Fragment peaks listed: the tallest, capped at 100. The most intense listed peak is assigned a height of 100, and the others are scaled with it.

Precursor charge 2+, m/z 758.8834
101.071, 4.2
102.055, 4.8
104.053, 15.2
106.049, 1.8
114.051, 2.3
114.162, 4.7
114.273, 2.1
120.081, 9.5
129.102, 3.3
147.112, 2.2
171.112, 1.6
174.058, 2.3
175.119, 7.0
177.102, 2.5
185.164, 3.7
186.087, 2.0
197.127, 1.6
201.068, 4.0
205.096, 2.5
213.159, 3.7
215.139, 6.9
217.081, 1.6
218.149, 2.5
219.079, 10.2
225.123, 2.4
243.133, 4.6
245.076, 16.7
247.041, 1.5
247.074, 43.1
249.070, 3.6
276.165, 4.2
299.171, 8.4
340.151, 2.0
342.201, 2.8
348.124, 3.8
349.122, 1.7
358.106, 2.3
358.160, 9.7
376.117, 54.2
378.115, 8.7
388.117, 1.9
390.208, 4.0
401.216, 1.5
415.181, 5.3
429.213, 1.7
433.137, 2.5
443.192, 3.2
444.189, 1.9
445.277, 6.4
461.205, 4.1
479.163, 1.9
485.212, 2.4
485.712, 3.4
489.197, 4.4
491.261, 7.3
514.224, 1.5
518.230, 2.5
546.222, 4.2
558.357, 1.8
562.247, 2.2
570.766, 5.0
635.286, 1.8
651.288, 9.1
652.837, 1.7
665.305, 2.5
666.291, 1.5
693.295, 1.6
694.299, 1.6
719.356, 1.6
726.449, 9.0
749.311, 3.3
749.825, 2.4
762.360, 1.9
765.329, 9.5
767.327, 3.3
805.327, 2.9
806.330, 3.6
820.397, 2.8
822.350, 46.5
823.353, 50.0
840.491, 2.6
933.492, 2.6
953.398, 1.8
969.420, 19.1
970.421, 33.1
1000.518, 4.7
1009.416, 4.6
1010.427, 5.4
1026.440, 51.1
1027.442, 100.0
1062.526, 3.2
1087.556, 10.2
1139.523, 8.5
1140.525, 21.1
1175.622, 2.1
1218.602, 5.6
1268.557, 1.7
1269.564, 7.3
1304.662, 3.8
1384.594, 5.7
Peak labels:
y1: 147.11
y2: 218.15
y5: 445.28
y6: 558.36
y8: 726.45
y9: 840.49
y10: 1000.52
y11: 1087.56
y12: 1218.60
b2: 171.11
b3: 299.17
y1-H2O: 129.10
imm. Q: 101.07
imm. M: 104.05
Putative peptide: IGQMSC(+57.02)NPAIGGIAK (fairly high, 90%)
Elemental formula: C63H109N19O20S2
Theoretical neutral mass: 1515.7538 Da
Error: -1.0 ppm
Matched intensity: 10%
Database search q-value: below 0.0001
Source protein: tRNA uridine 5-carboxymethylaminomethyl modification enzyme MnmG (mnmG, A0A6N2WX39)
Residues: 40-54
Neutral mass: 1515.752 Da
Likely also present: MDELGFGNC(+57.02)TNTR (2+), giving y1 175.12, b2 247.07, y2 276.17, b3 376.12, y3 390.21, b4 489.20, b5 546.22, y5 651.29, y6 765.33, y7 822.35, y8 969.42, y9 1026.44, y10 1139.52, y11 1268.56

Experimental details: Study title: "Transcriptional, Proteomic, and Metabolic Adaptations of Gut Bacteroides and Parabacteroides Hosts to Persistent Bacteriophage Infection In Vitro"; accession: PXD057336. The digestion used trypsin. Spectra were recorded on Orbitrap Exploris 480 using HCD fragmentation.